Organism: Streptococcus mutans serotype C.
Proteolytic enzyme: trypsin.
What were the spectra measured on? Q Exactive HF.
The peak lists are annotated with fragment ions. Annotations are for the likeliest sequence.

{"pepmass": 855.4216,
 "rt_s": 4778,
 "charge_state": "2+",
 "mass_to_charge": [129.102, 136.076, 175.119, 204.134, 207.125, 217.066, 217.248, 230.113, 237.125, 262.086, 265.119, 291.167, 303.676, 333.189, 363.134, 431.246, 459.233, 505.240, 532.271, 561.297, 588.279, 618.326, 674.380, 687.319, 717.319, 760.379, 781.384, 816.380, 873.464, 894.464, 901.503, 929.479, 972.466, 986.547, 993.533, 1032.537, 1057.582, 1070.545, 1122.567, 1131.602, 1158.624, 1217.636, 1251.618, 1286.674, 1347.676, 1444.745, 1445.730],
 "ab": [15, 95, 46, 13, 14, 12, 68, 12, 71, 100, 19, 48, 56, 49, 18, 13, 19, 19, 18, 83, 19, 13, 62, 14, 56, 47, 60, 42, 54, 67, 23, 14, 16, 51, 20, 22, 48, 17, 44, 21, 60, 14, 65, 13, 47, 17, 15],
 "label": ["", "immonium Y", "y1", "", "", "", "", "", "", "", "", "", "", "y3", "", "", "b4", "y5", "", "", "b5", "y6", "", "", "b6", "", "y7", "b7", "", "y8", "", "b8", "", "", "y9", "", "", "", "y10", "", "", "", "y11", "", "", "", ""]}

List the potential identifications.
(pyro)-QLPHEEVIYIGDSAR (probable)
Likely also present: TYSAQTALLIDEEVR (2+, m/z 854.95): b2 265.119, y4 532.271, y6 760.379, y7 873.464, y8 986.547, y9 1057.582